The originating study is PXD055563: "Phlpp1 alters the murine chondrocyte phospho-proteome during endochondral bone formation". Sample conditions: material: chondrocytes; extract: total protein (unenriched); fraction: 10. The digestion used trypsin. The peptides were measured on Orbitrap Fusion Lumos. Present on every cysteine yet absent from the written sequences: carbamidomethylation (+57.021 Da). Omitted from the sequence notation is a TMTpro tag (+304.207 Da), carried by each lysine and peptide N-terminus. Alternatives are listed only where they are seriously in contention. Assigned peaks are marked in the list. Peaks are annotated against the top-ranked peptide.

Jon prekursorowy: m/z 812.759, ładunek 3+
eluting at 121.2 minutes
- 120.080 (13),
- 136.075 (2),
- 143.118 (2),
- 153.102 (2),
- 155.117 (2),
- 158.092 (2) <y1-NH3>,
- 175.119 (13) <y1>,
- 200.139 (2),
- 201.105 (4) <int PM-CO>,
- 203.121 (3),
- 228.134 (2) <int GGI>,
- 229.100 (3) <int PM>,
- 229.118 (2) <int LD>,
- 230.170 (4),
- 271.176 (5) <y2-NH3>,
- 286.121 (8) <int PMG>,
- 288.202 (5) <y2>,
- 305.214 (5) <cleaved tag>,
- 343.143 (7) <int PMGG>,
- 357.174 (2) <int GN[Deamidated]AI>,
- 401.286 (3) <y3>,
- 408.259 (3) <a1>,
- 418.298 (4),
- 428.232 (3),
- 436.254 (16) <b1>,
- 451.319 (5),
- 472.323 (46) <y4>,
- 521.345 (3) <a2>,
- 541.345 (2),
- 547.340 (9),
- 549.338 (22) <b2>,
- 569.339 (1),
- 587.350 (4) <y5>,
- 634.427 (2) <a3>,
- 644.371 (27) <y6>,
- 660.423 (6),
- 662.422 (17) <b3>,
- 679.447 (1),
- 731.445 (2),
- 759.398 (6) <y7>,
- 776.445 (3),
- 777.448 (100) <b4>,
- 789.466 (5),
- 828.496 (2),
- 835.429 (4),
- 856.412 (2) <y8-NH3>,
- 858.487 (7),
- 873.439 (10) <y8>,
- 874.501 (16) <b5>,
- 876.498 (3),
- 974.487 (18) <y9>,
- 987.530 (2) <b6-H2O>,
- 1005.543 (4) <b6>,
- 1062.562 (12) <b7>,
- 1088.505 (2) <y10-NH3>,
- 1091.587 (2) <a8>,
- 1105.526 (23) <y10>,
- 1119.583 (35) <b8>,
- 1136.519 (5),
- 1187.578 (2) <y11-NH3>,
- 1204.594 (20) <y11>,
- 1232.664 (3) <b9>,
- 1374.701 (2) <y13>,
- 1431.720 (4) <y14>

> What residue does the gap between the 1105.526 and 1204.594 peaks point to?
Gap of 99.068 observed, consistent with residue mass 99.068 for valine (V).

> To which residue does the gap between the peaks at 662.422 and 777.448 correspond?
The spacing of 115.026 matches aspartate (D), whose residue mass is 115.027.

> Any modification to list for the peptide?
Yes, the following: deamidation on N16.

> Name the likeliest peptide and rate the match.
1. MLLDPMGGIVMTNDGN[Deamidated]AILR 0.99

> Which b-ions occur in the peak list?
b1, b2, b3, b4, b5, b6, b7, b8 and b9.

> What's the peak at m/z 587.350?
m/z 587.350 is assigned as y5, that is, the last 5 residues (NAILR), charge 1+.

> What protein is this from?
T-complex protein 1 subunit gamma (Cct3, P80318), residues 49 to 68.